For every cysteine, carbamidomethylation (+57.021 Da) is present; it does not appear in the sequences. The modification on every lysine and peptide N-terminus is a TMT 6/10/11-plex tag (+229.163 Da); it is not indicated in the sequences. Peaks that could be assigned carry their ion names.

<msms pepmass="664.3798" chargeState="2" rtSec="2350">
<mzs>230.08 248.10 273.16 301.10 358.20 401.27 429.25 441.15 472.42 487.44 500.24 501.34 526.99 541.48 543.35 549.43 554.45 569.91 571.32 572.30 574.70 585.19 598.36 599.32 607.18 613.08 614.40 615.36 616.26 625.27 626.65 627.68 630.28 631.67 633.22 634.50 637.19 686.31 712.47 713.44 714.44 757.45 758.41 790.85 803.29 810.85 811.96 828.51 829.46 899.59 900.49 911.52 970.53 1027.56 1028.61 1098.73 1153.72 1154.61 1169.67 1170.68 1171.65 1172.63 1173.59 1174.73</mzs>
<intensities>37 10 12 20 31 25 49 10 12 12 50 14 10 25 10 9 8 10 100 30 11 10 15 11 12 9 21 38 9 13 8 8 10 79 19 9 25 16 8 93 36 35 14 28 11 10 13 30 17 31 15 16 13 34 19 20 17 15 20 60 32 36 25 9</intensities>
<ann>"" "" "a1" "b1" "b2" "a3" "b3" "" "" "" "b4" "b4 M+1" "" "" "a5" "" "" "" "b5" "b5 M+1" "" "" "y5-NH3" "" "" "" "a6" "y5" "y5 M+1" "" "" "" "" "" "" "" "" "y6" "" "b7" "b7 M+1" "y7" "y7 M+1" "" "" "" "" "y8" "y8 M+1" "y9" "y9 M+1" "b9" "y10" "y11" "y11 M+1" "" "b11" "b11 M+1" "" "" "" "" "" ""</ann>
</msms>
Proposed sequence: AGAAAAAPTLER
Confidence: 99%
Elemental formula: C54[13C]4H99N16[15N]O18 | Cleavages seen: 9 of 11 | Protein's organism: Pelagomonas calceolata | Precursor neutral mass: 1326.745 Da | Residues the ladder does not order: P8-T9, L10-E11

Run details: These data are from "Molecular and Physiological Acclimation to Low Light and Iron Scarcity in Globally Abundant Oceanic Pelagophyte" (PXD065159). Sample species: Pelagomonas calceolata. Experimental condition: strain: CCMP1756; material: cells; medium: Aquil synthetic seawater; mixed conditions: iron replete, deplete and resupply at high and low light, day and night, plus pooled reference; fraction: 4. enzyme=trypsin. Which instrument and fragmentation? LTQ Orbitrap Velos and CID. Fragment m/z values are accurate only to about 0.5.